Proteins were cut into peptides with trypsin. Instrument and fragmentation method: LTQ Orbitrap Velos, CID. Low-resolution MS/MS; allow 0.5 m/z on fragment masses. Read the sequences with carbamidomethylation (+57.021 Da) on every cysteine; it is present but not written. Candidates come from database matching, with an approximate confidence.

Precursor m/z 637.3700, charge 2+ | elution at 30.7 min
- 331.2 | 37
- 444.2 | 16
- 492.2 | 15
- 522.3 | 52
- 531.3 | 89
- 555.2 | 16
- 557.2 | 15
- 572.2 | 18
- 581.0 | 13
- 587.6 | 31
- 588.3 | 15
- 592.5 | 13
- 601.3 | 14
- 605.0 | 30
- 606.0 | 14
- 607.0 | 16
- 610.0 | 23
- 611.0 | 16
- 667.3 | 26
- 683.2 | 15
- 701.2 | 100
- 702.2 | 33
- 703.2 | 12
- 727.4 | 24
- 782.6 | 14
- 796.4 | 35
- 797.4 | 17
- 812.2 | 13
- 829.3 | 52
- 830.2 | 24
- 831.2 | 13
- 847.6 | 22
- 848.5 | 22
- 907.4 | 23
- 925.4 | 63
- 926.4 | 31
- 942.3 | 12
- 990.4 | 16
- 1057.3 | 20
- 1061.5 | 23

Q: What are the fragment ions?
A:
| m/z | ion |
|---|---|
| 331.2 | b3-H2O |
| 531.3 | y9++ |
| 587.6 | y10++ |
| 667.3 | y6 |
| 796.4 | y7 |
| 797.4 | y7 isotope |
| 907.4 | b8 |
| 925.4 | y8 |
| 926.4 | y8 isotope |
| 1061.5 | y9 |

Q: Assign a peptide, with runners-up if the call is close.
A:
1) VLK[+8.0142]EEGNELVK[+8.0142]	0.99

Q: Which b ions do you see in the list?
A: b8.

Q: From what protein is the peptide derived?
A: Mitochondrial import receptor subunit TOM34 (TOMM34, Q15785), residues 195 to 205.

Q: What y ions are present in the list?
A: y6, y7, y8, y9 and y10.

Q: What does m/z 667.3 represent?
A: The identity of the m/z 667.3 peak is y6: the last 6 residues (GNELVK), charge 1+.